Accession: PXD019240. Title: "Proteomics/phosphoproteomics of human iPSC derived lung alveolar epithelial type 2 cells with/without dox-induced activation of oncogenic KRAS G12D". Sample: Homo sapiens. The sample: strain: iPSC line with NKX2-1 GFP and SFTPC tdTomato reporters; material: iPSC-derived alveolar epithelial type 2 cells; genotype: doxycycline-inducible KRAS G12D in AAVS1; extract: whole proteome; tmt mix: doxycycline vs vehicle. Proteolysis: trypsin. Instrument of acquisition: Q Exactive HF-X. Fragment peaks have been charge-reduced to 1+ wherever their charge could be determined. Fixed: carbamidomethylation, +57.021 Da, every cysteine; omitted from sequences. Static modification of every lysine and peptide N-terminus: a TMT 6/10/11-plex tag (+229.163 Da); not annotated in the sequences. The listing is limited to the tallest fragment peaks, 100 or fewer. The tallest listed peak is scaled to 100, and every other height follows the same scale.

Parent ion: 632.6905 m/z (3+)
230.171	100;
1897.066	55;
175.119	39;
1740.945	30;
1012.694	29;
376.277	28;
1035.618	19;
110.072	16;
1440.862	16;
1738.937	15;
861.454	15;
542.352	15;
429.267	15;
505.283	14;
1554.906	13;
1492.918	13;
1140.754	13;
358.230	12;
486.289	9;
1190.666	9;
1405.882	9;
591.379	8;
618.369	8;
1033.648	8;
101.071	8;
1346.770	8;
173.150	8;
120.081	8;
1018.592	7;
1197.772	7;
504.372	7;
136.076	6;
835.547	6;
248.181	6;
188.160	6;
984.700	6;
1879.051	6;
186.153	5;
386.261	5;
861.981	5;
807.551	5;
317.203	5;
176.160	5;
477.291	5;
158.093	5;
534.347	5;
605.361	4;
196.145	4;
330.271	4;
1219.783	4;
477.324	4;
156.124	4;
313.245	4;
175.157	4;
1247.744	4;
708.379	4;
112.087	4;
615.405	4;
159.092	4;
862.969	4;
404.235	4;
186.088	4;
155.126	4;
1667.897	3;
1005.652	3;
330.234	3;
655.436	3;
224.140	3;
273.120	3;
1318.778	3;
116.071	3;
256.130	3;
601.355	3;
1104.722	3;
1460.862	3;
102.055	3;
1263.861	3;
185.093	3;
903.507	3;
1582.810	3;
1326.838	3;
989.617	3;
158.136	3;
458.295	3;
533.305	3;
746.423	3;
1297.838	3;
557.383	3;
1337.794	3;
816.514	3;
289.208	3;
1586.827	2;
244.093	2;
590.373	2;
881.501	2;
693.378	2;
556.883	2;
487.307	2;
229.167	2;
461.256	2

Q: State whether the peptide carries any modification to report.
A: None.

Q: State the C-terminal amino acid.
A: Arginine, symbol R.

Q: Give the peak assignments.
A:
  175.12 y1 +R
  1035.62 y6
  317.20 b1 +S
  404.24 b2 +S
  505.28 b3 +T
  618.37 b4 +I
  746.42 b5 +Q
  861.45 b6 +D
  1346.77 b8 +QK
  158.09 y1-NH3
  273.12 y2-NH3
  1018.59 y6-NH3
  289.21 a1
  477.29 a3
  590.37 a4
  1318.78 a8
  101.07 immonium Q
  112.09 immonium R-NH3
  120.08 immonium F
  230.17 cleaved tag

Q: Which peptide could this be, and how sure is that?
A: SSTIQDQKLFDR
Match confidence: 0.99

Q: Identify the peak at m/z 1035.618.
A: That peak, m/z 1035.618, is y6: the last 6 residues (QKLFDR), charge 1+.